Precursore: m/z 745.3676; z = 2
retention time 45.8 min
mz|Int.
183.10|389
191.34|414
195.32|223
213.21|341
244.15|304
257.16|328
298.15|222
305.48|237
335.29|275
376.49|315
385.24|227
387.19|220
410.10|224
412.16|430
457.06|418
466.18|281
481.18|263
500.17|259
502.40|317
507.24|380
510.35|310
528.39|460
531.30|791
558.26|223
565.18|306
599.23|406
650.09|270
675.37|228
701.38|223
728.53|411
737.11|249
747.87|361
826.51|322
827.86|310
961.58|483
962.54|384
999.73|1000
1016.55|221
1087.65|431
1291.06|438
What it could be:
* AQGFSPSVNAPETGK: strong, 90%
Mass error: -0.2 ppm
Cleavages seen: 5 of 14
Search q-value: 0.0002
From protein: SPOR domain-containing protein (DR_0938, Q9RVT4)
Organism: Deinococcus radiodurans
Neutral mass: 1488.721 Da
Residues the ladder does not order: A1-G3, F4-S5, P6-S7, V8-A10, P11-E12, T13-K15
Ions assigned: 183.10: b(2)-NH3 | 257.16: b(3) | 305.48: y(3) | 387.19: b(4)-NH3 | 500.17: y(10)^2+ | 531.30: y(5) | 675.37: b(7) | 999.73: y(10)

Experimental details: The sample was taken from Deinococcus radiodurans R1 = ATCC 13939 = DSM 20539. The study searches for proteins in Deinococcus radiodurans that preferentially bind RNA carrying the oxidative lesion 8-oxoG. Whole-cell lysates were pulled down with biotinylated RNA oligonucleotides carrying 8-oxoG or unmodified guanine, and the bound proteins were identified by LC-MS/MS and compared between the two baits. Experimental condition: strain: R1 (ATCC 13939); material: whole-cell lysate; genotype: wild type; treatment: 8-oxoG-modified RNA bait; medium: TGY; time: harvested at OD600 0.8; extract: RNA affinity pull-down eluate. Digestion protease: trypsin. Fragmented using HCD. The fragment scans are low resolution (about ±0.5 m/z).